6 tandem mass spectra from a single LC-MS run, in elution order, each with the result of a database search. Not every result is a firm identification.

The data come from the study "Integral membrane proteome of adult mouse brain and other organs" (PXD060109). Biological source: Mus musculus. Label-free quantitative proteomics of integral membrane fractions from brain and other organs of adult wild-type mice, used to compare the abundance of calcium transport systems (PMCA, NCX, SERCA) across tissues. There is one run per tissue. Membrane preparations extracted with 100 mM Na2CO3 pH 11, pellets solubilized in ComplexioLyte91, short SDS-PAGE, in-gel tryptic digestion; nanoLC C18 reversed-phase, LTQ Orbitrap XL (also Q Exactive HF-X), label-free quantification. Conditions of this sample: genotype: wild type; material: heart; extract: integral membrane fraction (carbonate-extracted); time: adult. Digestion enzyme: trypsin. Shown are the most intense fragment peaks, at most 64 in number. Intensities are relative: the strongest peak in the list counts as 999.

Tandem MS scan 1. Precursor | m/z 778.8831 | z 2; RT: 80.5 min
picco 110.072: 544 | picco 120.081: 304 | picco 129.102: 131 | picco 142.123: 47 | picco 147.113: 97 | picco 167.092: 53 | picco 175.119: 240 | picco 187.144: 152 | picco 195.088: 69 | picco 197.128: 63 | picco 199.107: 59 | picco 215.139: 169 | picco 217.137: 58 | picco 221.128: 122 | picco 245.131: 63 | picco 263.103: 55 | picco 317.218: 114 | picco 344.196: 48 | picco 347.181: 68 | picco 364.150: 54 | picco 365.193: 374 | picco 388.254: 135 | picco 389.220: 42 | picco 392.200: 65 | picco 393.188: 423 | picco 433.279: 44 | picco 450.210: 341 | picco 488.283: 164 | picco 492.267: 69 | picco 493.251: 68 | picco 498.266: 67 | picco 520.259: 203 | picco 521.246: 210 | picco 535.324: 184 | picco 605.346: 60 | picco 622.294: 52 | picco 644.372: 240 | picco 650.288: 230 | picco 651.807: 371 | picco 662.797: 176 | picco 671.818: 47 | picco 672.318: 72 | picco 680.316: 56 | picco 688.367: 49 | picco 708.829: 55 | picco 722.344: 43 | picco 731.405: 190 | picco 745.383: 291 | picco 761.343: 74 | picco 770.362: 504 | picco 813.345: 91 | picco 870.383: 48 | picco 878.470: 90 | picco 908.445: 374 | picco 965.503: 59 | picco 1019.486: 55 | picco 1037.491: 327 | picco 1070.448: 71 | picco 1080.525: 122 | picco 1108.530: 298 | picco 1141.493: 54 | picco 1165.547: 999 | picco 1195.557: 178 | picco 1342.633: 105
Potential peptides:
- LTFDS(+27.99)SFSPNTGKK [85%]
Formula: C69H105N17O24
Monoisotopic mass: 1555.7518 Da
Cleavages seen: 10 of 13
Species: Mus musculus
Interpreted peaks: 147.113: y1, 433.279: y4, 644.372: y6, 731.405: y7, 878.470: y8, 965.503: y9, 1080.525: y10, 1195.557: y11, 1342.633: y12, 671.818: y12(2+), 722.344: y13(2+), 215.139: b2, 129.102: y1-H2O, 197.128: b2-H2O, 344.196: b3-H2O, 187.144: a2, 770.362: prec-NH3(2+), 364.150: internal-TFD, 498.266: internal-PNTGK, 120.081: Imm-F, 672.318: y12(2+) M+1

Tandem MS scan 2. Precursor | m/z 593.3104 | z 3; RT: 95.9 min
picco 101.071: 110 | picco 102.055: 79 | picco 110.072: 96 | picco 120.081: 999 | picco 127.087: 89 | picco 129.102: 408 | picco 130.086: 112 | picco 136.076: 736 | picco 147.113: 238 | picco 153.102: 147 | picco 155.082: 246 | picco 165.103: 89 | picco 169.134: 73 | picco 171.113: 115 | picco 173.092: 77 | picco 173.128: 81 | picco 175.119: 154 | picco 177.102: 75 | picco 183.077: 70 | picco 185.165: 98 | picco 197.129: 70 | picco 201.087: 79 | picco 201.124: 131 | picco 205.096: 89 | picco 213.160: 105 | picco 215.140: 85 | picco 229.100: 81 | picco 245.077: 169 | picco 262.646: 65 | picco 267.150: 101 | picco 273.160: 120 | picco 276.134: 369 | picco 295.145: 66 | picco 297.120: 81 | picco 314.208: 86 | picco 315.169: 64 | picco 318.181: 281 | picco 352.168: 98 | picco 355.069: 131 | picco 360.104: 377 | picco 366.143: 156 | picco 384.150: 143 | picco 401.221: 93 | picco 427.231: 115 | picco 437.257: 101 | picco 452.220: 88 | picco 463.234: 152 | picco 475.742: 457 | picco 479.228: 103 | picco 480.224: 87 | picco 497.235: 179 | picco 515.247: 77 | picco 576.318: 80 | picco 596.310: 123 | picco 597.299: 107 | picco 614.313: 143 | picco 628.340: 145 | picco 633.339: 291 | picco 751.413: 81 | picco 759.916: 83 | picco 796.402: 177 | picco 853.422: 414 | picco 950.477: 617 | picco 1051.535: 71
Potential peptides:
- EANSIVITPGYGLC(+71.04)AAK [75%]
Interpreted peaks: 147.113: y1, 463.234: y4, 576.318: y5, 633.339: y6, 796.402: y7, 853.422: y8, 950.477: y9, 475.742: y9(2+), 201.087: b2, 515.247: b5, 614.313: b6, 129.102: y1-H2O, 130.086: y1-NH3, 201.124: y2-NH3, 183.077: b2-H2O, 297.120: b3-H2O, 384.150: b4-H2O, 497.235: b5-H2O, 596.310: b6-H2O, 102.055: a1, 173.092: a2, 127.087: internal-PG-CO, 155.082: internal-PG, 171.113: internal-GL, 185.165: internal-IV-CO, 197.129: internal-IT-H2O, 213.160: internal-IV, 215.140: internal-IT, 314.208: internal-VIT, 315.169: internal-NSI, 136.076: Imm-Y

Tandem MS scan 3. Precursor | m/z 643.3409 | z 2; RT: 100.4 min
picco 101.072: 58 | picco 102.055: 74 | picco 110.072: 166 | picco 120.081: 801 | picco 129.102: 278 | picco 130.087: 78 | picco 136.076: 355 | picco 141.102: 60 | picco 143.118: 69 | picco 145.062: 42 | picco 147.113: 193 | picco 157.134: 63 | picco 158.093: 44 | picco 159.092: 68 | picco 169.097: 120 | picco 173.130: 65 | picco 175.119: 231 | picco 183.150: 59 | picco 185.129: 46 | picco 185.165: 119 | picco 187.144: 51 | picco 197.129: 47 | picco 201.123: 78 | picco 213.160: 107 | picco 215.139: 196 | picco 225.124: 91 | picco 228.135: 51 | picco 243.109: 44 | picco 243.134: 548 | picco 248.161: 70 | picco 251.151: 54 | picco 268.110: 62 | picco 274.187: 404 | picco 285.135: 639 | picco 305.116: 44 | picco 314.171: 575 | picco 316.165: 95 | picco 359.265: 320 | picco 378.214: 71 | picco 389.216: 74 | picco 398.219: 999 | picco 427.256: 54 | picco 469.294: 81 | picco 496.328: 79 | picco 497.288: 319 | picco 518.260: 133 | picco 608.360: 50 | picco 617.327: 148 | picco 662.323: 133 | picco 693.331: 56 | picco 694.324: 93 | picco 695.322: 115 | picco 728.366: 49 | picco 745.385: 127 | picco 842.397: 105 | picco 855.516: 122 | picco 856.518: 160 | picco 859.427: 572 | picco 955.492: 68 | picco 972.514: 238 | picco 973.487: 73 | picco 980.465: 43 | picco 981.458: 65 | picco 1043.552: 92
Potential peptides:
- (+27.99)-TIALNQVEDVR [75%]
- T(+27.99)IALNQVEDVR [15%]
Species: Mus musculus
Interpreted peaks (first sequence): 175.119: y1, 274.187: y2, 389.216: y3, 518.260: y4, 617.327: y5, 745.385: y6, 859.427: y7, 972.514: y8, 1043.552: y9, 243.134: b2, 314.171: b3, 427.256: b4, 158.093: y1-NH3, 728.366: y6-NH3, 842.397: y7-NH3, 955.492: y8-NH3, 225.124: b2-H2O, 102.055: a1, 215.139: a2, 101.072: Imm-Q

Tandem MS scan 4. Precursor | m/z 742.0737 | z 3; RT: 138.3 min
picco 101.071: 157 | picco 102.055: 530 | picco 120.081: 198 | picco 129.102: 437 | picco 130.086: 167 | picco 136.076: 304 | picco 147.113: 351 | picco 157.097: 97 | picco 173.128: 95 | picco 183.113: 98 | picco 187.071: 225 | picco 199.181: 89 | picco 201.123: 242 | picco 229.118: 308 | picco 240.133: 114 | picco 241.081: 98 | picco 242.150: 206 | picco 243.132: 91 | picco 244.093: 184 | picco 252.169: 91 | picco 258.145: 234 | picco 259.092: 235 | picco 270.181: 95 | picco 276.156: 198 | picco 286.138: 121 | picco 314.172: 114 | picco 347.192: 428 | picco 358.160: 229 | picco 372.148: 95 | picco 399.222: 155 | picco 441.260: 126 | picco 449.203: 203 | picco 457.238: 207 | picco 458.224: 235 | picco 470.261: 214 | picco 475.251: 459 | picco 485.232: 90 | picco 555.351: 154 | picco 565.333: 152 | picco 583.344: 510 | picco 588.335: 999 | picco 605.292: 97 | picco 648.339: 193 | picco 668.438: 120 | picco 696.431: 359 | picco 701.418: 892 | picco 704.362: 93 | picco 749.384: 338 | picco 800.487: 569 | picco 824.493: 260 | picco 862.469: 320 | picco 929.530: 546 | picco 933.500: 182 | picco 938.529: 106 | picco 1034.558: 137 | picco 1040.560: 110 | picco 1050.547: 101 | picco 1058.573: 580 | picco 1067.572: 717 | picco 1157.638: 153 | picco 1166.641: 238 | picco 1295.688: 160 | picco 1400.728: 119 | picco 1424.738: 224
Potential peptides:
- (+27.99)-KLEALLQGGEVEEVILQAEK [85%]
Formula: C98H166N24O34
Monoisotopic mass: 2223.1998 Da
Cleavages seen: 19 of 19
Species: Mus musculus
Interpreted peaks: 147.113: y1, 276.156: y2, 347.192: y3, 475.251: y4, 588.335: y5, 701.418: y6, 800.487: y7, 929.530: y8, 1058.573: y9, 1157.638: y10, 1400.728: y13, 1034.558: y19(2+), 157.097: b1, 270.181: b2, 399.222: b3, 470.261: b4, 583.344: b5, 696.431: b6, 824.493: b7, 441.260: b8(2+), 938.529: b9, 1067.572: b10, 1166.641: b11, 1295.688: b12, 648.339: b12(2+), 1424.738: b13, 130.086: y1-NH3, 258.145: y2-H2O, 457.238: y4-H2O, 458.224: y4-NH3, 1040.560: y9-H2O, 252.169: b2-H2O, 565.333: b5-H2O, 1050.547: b10-NH3, 129.102: a1, 555.351: a5, 668.438: a6, 187.071: internal-GE, 201.123: internal-EV-CO, 229.118: internal-EV, 241.081: internal-EE-H2O, 242.150: internal-LQ, 243.132: internal-LE, 244.093: internal-GGE, 259.092: internal-EE, 286.138: internal-GEV, 314.172: internal-LEA, 358.160: internal-EVE, 372.148: internal-QGGE, 101.071: Imm-Q, 102.055: Imm-E

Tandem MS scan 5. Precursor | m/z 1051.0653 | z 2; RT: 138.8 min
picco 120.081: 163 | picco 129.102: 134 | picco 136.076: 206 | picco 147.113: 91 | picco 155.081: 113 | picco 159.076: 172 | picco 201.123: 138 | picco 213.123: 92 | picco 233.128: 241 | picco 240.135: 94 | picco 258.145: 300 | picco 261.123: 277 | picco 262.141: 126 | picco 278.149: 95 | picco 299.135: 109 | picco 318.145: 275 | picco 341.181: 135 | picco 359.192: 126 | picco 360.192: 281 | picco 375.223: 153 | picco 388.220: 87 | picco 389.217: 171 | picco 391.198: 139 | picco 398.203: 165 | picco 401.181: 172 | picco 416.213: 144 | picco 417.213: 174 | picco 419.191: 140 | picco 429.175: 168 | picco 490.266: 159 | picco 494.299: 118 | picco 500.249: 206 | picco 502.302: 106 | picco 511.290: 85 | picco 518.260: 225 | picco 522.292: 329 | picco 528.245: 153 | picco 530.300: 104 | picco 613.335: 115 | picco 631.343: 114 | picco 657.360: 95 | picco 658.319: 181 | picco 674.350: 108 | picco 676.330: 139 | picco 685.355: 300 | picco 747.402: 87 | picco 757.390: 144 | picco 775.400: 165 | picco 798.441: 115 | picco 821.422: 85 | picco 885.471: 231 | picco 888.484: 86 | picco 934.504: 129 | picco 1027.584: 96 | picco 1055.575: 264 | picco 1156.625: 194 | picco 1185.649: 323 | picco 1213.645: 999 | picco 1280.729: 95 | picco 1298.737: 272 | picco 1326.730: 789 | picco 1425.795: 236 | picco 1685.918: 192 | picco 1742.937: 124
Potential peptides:
- TGVTGPYVLGTGLSLYFLS(+27.99)K [90%]
Formula: C99H153N21O29
Monoisotopic mass: 2100.1143 Da
Cleavages seen: 16 of 19
Species: Mus musculus
Interpreted peaks: 147.113: y1, 262.141: y2, 375.223: y3, 522.292: y4, 685.355: y5, 798.441: y6, 885.471: y7, 1055.575: y9, 1156.625: y10, 1213.645: y11, 1326.730: y12, 1425.795: y13, 1685.918: y15, 1742.937: y16, 159.076: b2, 258.145: b3, 359.192: b4, 416.213: b5, 676.330: b7, 775.400: b8, 888.484: b9, 129.102: y1-H2O, 240.135: b3-H2O, 341.181: b4-H2O, 398.203: b5-H2O, 658.319: b7-H2O, 757.390: b8-H2O, 388.220: a5, 747.402: a8, 155.081: internal-GP, 201.123: internal-VT, 233.128: internal-PY-CO, 261.123: internal-PY, 318.145: internal-GPY, 360.192: internal-PYV, 417.213: internal-GPYV, 419.191: internal-TGPY, 530.300: internal-PYVLG, 631.343: internal-PYVLGT, 120.081: Imm-F, 136.076: Imm-Y

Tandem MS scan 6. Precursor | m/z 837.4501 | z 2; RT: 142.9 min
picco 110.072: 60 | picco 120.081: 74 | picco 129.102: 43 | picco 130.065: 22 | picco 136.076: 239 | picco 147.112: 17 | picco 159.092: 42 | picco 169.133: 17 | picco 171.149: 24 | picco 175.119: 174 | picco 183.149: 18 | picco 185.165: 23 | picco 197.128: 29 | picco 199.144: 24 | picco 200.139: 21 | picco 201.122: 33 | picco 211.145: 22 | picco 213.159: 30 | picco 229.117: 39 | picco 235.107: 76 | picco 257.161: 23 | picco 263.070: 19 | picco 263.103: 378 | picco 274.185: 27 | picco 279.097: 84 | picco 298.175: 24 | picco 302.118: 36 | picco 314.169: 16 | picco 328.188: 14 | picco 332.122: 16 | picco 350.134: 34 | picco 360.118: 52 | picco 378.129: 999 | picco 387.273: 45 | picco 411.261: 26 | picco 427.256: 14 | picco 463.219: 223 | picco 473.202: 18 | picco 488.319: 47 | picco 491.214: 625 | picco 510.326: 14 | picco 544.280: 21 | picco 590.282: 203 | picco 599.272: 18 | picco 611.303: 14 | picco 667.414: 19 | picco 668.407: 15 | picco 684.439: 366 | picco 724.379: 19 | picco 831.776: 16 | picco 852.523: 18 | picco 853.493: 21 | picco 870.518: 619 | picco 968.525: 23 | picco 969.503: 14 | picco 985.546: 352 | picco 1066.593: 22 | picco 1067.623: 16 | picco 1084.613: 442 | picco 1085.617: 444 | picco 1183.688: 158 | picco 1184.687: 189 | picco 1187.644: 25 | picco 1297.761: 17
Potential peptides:
- (+27.99)-AYDLVVDWPVTLVR [85%]
Formula: C79H120N18O22
Monoisotopic mass: 1672.8825 Da
Cleavages seen: 11 of 13
Species: Mus musculus
Interpreted peaks: 175.119: y1, 274.185: y2, 387.273: y3, 488.319: y4, 684.439: y6, 870.518: y7, 985.546: y8, 1084.613: y9, 1183.688: y10, 263.103: b2, 378.129: b3, 491.214: b4, 590.282: b5, 257.161: y2-NH3, 667.414: y6-NH3, 853.493: y7-NH3, 968.525: y8-NH3, 360.118: b3-H2O, 473.202: b4-H2O, 235.107: a2, 350.134: a3, 463.219: a4, 169.133: internal-PV-CO, 171.149: internal-VV-CO, 185.165: internal-LV-CO, 197.128: internal-PV, 199.144: internal-VV, 201.122: internal-VT, 213.159: internal-LV, 229.117: internal-DL, 279.097: internal-YD, 298.175: internal-PVT, 314.169: internal-VVD, 328.188: internal-DLV, 411.261: internal-PVTL, 427.256: internal-DLVV, 510.326: internal-PVTLV, 136.076: Imm-Y, 159.092: Imm-W, 1085.617: y9 M+1, 1184.687: y10 M+1